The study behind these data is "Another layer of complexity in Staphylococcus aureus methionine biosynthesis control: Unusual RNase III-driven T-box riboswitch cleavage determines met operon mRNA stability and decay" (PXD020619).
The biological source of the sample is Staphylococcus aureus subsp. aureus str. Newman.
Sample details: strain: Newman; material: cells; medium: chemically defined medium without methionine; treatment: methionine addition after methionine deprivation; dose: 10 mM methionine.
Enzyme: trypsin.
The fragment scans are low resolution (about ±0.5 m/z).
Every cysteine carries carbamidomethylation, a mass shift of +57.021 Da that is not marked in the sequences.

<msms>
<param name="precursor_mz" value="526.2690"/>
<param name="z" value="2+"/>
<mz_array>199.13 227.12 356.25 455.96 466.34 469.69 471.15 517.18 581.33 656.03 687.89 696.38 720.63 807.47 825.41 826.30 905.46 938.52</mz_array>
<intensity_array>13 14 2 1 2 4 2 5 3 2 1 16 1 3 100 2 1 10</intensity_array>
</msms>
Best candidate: ILEDDTFAK (confidence 99%)
Backbone bonds with an ion: 6 of 8 | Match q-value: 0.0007 | Species: Staphylococcus aureus | Neutral mass: 1050.523 Da
Peak labels: y4 = 466.34; y5 = 581.33; y6 = 696.38; y7 = 825.41; y8 = 938.52; y8++ = 469.69; b2 = 227.12; b3 = 356.25; b8 = 905.46; y7-H2O = 807.47; a2 = 199.13; parent-H2O++ = 517.18; y7 iso1 = 826.30